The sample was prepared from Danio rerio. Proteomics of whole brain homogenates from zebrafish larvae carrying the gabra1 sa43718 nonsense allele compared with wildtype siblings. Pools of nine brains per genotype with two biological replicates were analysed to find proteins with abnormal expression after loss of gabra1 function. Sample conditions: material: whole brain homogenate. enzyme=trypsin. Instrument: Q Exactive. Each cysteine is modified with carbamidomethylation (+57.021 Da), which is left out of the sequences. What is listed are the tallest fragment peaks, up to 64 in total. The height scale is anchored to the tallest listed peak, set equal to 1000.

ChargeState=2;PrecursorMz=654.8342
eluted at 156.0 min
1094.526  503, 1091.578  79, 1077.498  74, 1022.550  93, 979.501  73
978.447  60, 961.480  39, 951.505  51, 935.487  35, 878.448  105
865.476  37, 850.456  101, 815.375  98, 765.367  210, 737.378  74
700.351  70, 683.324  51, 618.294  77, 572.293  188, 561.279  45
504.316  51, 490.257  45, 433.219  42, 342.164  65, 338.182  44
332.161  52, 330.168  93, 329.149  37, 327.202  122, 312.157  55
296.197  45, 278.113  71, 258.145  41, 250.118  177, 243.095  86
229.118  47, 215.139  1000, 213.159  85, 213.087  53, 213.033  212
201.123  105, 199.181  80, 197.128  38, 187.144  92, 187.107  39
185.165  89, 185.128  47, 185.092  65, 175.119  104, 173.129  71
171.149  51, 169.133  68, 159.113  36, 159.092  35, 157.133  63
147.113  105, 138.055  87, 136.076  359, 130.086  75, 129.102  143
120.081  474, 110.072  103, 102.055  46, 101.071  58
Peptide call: RFEQGFITDPV, 99%
Modified residues: none
Formula: C60H89N15O18
Monoisotopic mass: 1307.6510 Da
Mass error: +2.2 ppm
Share of listed intensity explained: 48%
Backbone bonds with an ion: 7 of 10
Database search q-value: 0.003
Organism: Danio rerio
Specificity: one end was not made by the enzyme
Stretches of unproven order: R1-E3, P10-V11
Ion assignments: {"215.139": "y2", "1094.526": "b9", "120.081": "immonium F", "765.367": "b6", "878.448": "b7", "850.456": "a7", "330.168": "y3", "618.294": "b5", "737.378": "a6", "1077.498": "b9-NH3", "979.501": "b8", "185.092": "int. DP-CO", "101.071": "immonium Q", "312.157": "y3-H2O", "213.087": "int. DP", "951.505": "a8", "102.055": "immonium E", "490.257": "b8 2+", "561.279": "b4", "433.219": "b3", "961.480": "b8-H2O", "197.128": "y2-H2O"}